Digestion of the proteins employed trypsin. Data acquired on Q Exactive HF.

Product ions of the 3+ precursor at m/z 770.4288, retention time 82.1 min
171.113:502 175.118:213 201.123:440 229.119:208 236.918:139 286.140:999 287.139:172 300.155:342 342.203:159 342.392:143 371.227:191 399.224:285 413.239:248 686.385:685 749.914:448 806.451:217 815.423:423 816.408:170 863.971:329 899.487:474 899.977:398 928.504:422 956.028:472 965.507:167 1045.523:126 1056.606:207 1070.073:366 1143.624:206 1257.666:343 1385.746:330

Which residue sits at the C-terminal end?
Arginine, written R.

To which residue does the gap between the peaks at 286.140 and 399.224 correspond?
Here the gap is 113.084, a match for leucine or isoleucine (L/I) with its residue mass of 113.084.

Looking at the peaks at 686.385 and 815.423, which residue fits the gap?
Observed difference: 129.038. Matching residue: glutamate (E). Residue mass: 129.043.

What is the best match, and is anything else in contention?
AVDILADILQNSKLEPTAIER
Confidence: 99%

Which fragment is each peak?
ion	m/z
b2	171.113
y1	175.118
internal DI-CO	201.123
internal DI	229.119
b3	286.140
y2-NH3	287.139
internal LAD	300.155
internal DIL	342.203
a4	371.227
b4	399.224
internal DILA	413.239
y6	686.385
y13++	749.914
y14++	806.451
y7	815.423
y15++	863.971
y16++	899.487
y8	928.504
y17++	956.028
y9	1056.606
y19++	1070.073
y10	1143.624
y11	1257.666
y12	1385.746

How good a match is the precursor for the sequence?
Calculated m/z 770.4286 implies an error of +0.3 ppm.

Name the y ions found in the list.
y1, y6, y7, y8, y9, y10, y11, y12, y13, y14, y15, y16, y17 and y19.